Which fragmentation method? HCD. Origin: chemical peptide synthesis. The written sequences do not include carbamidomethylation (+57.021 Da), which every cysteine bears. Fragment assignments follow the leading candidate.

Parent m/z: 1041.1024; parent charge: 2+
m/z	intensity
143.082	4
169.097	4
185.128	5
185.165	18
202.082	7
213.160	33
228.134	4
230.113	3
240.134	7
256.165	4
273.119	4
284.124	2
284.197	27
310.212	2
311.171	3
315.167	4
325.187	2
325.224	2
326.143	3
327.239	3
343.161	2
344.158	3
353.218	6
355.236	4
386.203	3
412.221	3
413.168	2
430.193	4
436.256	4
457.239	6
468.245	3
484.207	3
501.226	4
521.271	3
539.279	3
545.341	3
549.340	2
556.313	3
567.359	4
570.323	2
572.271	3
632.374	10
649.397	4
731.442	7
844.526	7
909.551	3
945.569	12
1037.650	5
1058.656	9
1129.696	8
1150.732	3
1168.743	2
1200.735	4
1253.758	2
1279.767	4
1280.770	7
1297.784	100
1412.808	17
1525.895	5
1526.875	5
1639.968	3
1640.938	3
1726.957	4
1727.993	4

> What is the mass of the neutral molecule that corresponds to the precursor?
Take the m/z, subtract 1.00728, multiply what remains by 2, and you get 2080.190 Da.

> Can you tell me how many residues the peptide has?
20 residues long.

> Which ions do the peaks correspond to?
1297.784 → y12
213.160 → b2
284.197 → b3
185.165 → a2
1412.808 → y13
945.569 → y8
632.374 → y5
1058.656 → y9
1129.696 → y10
240.134 → int PAA
202.082 → int SN
731.442 → y6
1280.770 → y12-NH3
844.526 → y7
353.218 → int PAAL
1525.895 → y14
185.128 → int LA
1200.735 → y11
355.236 → b4
256.165 → int LAA
1279.767 → y12-H2O
315.167 → int SNL
169.097 → int PA
649.397 → y12 2+
143.082 → int AA
1726.957 → y16
430.193 → int SNLD
273.119 → int ASN
228.134 → int NL
539.279 → b6-NH3
344.158 → int AASN
327.239 → a4
386.203 → int ASNL
545.341 → y4
230.113 → int AAS
556.313 → b6
343.161 → int NLD
284.124 → int DPA

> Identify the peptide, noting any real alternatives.
#1 VLAASNLDPAALTLVSRKLE [confident]

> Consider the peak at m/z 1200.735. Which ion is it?
What appears at m/z 1200.735 is y11, namely the last 11 residues (AALTLVSRKLE), charge 1+.

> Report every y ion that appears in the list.
y4, y5, y6, y7, y8, y9, y10, y11, y12, y13, y14 and y16.

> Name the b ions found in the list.
b2, b3, b4 and b6.

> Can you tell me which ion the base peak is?
m/z 1297.784, ion y12, the last 12 residues (PAALTLVSRKLE), charge 1+.